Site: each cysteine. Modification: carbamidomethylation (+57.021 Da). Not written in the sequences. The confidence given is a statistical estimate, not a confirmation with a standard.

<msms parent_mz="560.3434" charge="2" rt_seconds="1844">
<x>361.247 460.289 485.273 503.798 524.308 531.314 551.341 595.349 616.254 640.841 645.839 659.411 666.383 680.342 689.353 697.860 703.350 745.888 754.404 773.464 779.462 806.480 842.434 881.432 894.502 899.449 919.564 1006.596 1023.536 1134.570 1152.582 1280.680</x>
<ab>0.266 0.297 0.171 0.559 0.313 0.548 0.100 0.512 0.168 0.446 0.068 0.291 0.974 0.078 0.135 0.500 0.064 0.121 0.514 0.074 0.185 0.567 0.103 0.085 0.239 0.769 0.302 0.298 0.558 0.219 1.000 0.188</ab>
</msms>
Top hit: LSLFKPSLSK
Confidence: 99%
Mods: none
Calculated monoisotopic mass: 1118.6699 Da
Precursor mass error: +2.1 ppm
Share of listed intensity explained: 28%
Backbone bonds with an ion: 6 of 9
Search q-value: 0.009
Measured neutral mass: 1118.672 Da
Matched peaks:
460.289	y8++
503.798	y9++
531.314	y5
551.341	parent-H2O++
659.411	y6
773.464	b7
806.480	y7
919.564	y8
1006.596	y9

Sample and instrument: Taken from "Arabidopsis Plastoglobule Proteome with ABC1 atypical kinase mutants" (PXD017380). The biological source of the sample is Arabidopsis thaliana. The peptides result from digestion with trypsin. The mass spectrometer used for acquisition was Q Exactive.